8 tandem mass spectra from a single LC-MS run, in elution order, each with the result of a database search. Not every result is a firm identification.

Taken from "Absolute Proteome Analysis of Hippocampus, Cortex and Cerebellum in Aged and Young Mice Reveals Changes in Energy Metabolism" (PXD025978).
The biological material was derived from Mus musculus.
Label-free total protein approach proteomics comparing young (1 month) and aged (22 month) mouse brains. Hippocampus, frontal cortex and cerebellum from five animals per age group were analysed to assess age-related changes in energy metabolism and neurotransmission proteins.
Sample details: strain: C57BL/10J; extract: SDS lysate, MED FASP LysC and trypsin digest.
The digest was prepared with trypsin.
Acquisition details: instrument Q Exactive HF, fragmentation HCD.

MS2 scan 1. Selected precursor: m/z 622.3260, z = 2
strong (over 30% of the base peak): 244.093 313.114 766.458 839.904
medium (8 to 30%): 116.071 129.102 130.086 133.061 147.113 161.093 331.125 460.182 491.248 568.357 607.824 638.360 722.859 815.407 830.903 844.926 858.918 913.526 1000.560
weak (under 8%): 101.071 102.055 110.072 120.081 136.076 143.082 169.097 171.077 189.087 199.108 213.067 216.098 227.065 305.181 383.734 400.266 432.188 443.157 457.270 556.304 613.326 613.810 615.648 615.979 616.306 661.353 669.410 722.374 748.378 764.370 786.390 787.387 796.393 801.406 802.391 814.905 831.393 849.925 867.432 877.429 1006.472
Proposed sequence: DQSFPTPAPRK (0.99)
Modified residues: none | Mass error: +1.4 ppm | Cleavages seen: 7 of 10 | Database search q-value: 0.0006
Peaks accounted for:
* 101.071 = imm(Q)
* 120.081 = imm(F)
* 129.102 = y1-H2O
* 130.086 = y1-NH3
* 147.113 = y1
* 169.097 = PA internal
* 199.108 = PT internal
* 216.098 = a2
* 227.065 = b2-NH3
* 244.093 = b2
* 313.114 = b3-H2O
* 331.125 = b3
* 383.734 = y7 2+
* 400.266 = y3
* 457.270 = y8 2+
* 460.182 = b4-H2O
* 556.304 = y10-NH3 2+
* 568.357 = y5
* 613.326 = precursor-H2O 2+
* 613.810 = precursor-NH3 2+
* 669.410 = y6
* 766.458 = y7
* 913.526 = y8
* 1000.560 = y9
Probable co-eluting peptide: STSFRQGPEESGLGEGTK [z=3] - b2 189.087, y3 305.181, y5 491.248, y7 661.353, b7 764.370, y9 877.429, y10 1006.472

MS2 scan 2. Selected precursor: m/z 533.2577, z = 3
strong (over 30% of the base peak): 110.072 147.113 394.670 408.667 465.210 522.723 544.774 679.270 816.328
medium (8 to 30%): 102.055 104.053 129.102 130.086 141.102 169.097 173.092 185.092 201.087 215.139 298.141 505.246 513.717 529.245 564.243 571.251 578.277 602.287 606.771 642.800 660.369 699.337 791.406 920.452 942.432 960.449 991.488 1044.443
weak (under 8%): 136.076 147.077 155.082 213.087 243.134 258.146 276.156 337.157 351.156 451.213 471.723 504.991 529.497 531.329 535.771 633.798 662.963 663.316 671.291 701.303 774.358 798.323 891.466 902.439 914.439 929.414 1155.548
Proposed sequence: AEIEMDYSRNLEK (0.90)
Modified residues: none | Mass error: +3.7 ppm | Cleavages seen: 5 of 12 | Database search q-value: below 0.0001
Peaks accounted for:
* 102.055 = imm(E)
* 104.053 = imm(M)
* 129.102 = y1-H2O
* 130.086 = y1-NH3
* 136.076 = imm(Y)
* 147.113 = y1
* 173.092 = a2
* 201.087 = b2
* 258.146 = y2-H2O
* 276.156 = y2
* 578.277 = y9 2+
* 633.798 = y10-H2O 2+
* 642.800 = y10 2+
* 699.337 = y11 2+
* 891.466 = y7-H2O
* 1155.548 = y9
Probable co-eluting peptide: DERYDHLDPAEMERVEK [z=4] - y4 531.329, b4 564.243, y5 660.369, b5 679.270, y6 791.406, b6 816.328, y7 920.452, b7 929.414, y8 991.488, b8 1044.443

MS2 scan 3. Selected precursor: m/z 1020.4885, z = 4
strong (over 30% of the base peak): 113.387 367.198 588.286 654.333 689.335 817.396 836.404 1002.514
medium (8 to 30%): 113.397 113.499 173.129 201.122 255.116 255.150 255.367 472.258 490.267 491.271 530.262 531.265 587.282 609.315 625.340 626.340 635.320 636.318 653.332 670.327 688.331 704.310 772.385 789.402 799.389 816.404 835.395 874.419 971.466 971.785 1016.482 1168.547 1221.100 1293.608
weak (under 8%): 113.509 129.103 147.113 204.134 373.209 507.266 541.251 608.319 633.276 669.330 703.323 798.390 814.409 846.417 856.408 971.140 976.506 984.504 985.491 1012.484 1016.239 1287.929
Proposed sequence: TVSSASRMFSNPDNGSPAMTHRNLTSSSLNDISDKPEK (0.60); alternatively anything else (0.40)
Peaks accounted for:
* 129.103 = y1-H2O
* 147.113 = y1
* 173.129 = a2
* 201.122 = b2
* 373.209 = y3
* 635.320 = y17 3+
* 814.409 = y22 3+
* 971.140 = y27 3+
* 971.466 = y27 3+ isotope
* 1016.239 = precursor-NH3 4+
* 1016.482 = precursor-NH3 4+ isotope
* 1168.547 = b11
* 1221.100 = y22 2+
* 1293.608 = y36 3+

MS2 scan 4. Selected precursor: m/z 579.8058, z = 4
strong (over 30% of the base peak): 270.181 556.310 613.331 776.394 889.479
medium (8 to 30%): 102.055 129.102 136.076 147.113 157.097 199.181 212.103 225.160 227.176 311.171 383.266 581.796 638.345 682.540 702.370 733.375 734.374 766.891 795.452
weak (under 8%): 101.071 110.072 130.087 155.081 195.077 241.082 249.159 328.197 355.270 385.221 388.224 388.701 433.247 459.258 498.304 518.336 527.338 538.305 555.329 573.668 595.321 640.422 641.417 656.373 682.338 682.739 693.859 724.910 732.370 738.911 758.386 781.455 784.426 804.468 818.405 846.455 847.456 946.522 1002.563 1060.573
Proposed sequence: DRIIGTQEQLNQRWQQFR (0.90)
Modified residues: none | Mass error: +2.5 ppm | Cleavages seen: 8 of 17 | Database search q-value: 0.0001
Peaks accounted for:
* 101.071 = imm(Q)
* 102.055 = imm(E)
* 385.221 = b3
* 498.304 = b4
* 538.305 = b5-NH3
* 555.329 = b5
* 581.796 = y8 2+
* 638.345 = y9 2+
* 656.373 = b6
* 693.859 = y10-NH3 2+
* 702.370 = y10 2+
* 758.386 = y11-NH3 2+
* 766.891 = y11 2+
* 784.426 = b7

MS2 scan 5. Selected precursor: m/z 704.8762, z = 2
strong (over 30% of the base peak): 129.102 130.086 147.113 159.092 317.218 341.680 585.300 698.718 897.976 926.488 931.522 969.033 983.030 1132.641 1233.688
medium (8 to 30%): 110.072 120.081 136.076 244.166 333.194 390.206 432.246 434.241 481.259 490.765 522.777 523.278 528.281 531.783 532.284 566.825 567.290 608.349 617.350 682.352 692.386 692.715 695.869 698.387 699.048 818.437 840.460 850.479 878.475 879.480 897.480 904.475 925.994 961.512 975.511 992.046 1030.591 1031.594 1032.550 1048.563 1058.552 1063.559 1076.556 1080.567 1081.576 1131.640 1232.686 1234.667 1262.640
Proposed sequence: MERQVFLATWK (0.90)
Modified residues: none | Mass error: +3.2 ppm | Cleavages seen: 4 of 10 | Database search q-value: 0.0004
Peaks accounted for:
* 120.081 = imm(F)
* 129.102 = y1-H2O
* 130.086 = y1-NH3
* 147.113 = y1
* 159.092 = imm(W)
* 333.194 = y2
* 434.241 = y3
* 695.869 = precursor-H2O 2+
* 904.475 = b7
* 975.511 = b8
* 1048.563 = a9
* 1058.552 = b9-H2O
* 1076.556 = b9
* 1131.640 = y9-NH3
* 1262.640 = b10

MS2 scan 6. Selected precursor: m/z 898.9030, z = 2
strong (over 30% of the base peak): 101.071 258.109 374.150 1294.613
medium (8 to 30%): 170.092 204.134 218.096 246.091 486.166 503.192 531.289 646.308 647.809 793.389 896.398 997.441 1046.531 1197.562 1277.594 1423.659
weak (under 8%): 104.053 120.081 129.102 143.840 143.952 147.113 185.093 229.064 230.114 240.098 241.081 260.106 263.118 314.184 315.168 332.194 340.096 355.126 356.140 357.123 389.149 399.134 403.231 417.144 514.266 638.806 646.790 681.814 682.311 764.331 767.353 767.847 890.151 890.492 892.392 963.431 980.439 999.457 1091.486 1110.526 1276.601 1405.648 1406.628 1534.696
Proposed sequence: NMQEPSLTCFDQAQGK (0.99)
Modified residues: none | Mass error: +2.5 ppm | Cleavages seen: 13 of 15 | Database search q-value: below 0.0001
Peaks accounted for:
* 101.071 = imm(Q)
* 104.053 = imm(M)
* 120.081 = imm(F)
* 129.102 = y1-H2O
* 147.113 = y1
* 185.093 = PS internal
* 204.134 = y2
* 218.096 = a2
* 229.064 = b2-NH3
* 230.114 = QE-CO internal
* 240.098 = QE-H2O internal
* 246.091 = b2
* 258.109 = QE internal
* 260.106 = MQ internal
* 314.184 = y3-H2O
* 315.168 = y3-NH3
* 332.194 = y3
* 356.140 = b3-H2O
* 357.123 = b3-NH3
* 374.150 = b3
* 389.149 = MQE internal
* 403.231 = y4
* 486.166 = b4-NH3
* 503.192 = b4
* 514.266 = y5-NH3
* 531.289 = y5
* 638.806 = y12-H2O 2+
* 647.809 = y12 2+
* 767.353 = y14-H2O 2+
* 767.847 = y14-NH3 2+
* 793.389 = y7
* 896.398 = y8
* 997.441 = y9
* 1110.526 = y10
* 1197.562 = y11
* 1276.601 = y12-H2O
* 1277.594 = y12-NH3
* 1294.613 = y12
* 1405.648 = y13-H2O
* 1406.628 = y13-NH3
* 1423.659 = y13
* 1534.696 = y14-NH3

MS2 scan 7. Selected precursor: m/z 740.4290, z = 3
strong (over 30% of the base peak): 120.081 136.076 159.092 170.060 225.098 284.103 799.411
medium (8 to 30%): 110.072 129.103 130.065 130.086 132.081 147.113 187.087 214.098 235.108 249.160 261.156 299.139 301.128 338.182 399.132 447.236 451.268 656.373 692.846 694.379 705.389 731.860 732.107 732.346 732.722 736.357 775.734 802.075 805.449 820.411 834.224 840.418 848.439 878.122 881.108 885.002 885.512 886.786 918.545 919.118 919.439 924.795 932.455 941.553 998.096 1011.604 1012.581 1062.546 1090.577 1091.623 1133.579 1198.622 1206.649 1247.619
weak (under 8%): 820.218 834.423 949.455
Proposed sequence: SHLILSSRSQVPIILQWNK (0.90)
Modified residues: none | Mass error: +2.9 ppm | Cleavages seen: 7 of 18 | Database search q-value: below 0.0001
Peaks accounted for:
* 110.072 = imm(H)
* 129.103 = y1-H2O
* 130.086 = y1-NH3
* 147.113 = y1
* 159.092 = imm(W)
* 225.098 = b2
* 261.156 = y2
* 338.182 = b3
* 447.236 = y3
* 451.268 = b4
* 885.002 = y15 2+
* 941.553 = y16 2+
* 998.096 = y17 2+
* 1011.604 = y8
Probable co-eluting peptide: WNDFAEDSLRVIQHNALEDRSISDK [z=4] - b2 301.128, y6 705.389, y8 949.455, y9 1062.546, y10 1133.579, y11 1247.619

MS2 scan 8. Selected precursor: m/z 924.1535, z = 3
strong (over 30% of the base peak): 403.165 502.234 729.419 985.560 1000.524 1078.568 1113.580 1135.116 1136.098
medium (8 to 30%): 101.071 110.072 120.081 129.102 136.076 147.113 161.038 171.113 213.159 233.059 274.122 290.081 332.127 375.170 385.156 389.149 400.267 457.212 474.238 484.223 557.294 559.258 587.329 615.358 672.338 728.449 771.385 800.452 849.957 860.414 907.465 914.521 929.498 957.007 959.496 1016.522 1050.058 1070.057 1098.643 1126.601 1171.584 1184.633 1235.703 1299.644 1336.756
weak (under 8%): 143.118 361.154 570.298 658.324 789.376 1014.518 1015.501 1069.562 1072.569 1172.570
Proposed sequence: LGCEVLGVSVDSQFTHLAWINTPRK (0.99)
Modified residues: none | Mass error: +4.1 ppm | Cleavages seen: 19 of 24 | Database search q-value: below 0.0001
Peaks accounted for:
* 101.071 = imm(Q)
* 110.072 = imm(H)
* 120.081 = imm(F)
* 129.102 = y1-H2O
* 143.118 = a2
* 147.113 = y1
* 161.038 = GC internal
* 171.113 = b2
* 213.159 = VL internal
* 233.059 = CE internal
* 274.122 = b3
* 290.081 = GCE internal
* 332.127 = CEV internal
* 375.170 = a4
* 385.156 = b4-H2O
* 389.149 = GCEV internal
* 400.267 = y3
* 403.165 = b4
* 474.238 = a5
* 484.223 = b5-H2O
* 502.234 = b5
* 615.358 = y5
* 672.338 = b7
* 728.449 = y6
* 849.957 = y14 2+
* 907.465 = y15 2+
* 914.521 = y7
* 957.007 = y16 2+
* 985.560 = y8
* 1000.524 = y17 2+
* 1050.058 = y18 2+
* 1070.057 = y19-NH3 2+
* 1078.568 = y19 2+
* 1098.643 = y9
* 1126.601 = y20-NH3 2+
* 1135.116 = y20 2+
* 1184.633 = y21 2+
* 1235.703 = y10
* 1336.756 = y11
Probable co-eluting peptide: GDGPYSLVAVINSAQDAPSEAPTEVGVK [z=3] - y7 729.419, b8 789.376, y8 800.452, b9 860.414, y9 929.498, y10 1016.522, b11 1072.569, y11 1113.580, y13 1299.644